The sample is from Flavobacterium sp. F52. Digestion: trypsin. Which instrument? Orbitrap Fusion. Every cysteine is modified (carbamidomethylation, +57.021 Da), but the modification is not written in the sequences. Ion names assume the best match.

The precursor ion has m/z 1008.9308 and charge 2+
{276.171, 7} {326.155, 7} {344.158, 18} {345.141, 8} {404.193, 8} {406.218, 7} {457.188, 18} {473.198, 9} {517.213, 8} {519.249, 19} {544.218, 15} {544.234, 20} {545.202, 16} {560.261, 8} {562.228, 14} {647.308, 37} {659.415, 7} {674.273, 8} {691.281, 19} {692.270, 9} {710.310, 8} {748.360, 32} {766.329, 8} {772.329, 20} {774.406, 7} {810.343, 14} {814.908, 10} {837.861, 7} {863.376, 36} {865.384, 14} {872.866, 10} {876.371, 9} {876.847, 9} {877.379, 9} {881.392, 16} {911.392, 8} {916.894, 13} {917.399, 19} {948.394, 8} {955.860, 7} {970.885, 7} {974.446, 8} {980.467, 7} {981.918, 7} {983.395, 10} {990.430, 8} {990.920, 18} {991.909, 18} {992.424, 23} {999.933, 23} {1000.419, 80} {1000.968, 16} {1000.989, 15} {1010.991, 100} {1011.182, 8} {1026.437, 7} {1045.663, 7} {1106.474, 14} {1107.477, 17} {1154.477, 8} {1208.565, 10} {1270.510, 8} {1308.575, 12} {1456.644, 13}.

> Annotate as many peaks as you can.
  276.171 y2
  344.158 b4
  345.141 TNE internal
  457.188 b5-H2O
  519.249 y4
  544.218 b6-H2O
  545.202 b6-NH3
  562.228 b6
  647.308 y6
  691.281 b7-H2O
  692.270 b7-NH3
  748.360 y7
  810.343 b8
  863.376 y8
  911.392 b9
  992.424 y9
  999.933 precursor-H2O++
  1000.419 precursor-NH3++
  1106.474 y10
  1107.477 y10 13C
  1154.477 b11
  1308.575 y12

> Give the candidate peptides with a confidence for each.
NAASMSFTTNEDTGANETR
ID confidence: confident, 99%
Alternatives: -

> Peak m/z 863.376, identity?
The signal at m/z 863.376 is annotated y8: the last 8 residues (DTGANETR), charge 1+.

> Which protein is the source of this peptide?
TonB-dependent Receptor Plug Domain (SAMN02927916_3797, A0ABY0M0I7, Flavobacterium anhuiense), residues 837 to 855 (shared; other genes: 1).

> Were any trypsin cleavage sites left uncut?
No site was missed.

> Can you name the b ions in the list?
b4, b6, b8, b9 and b11.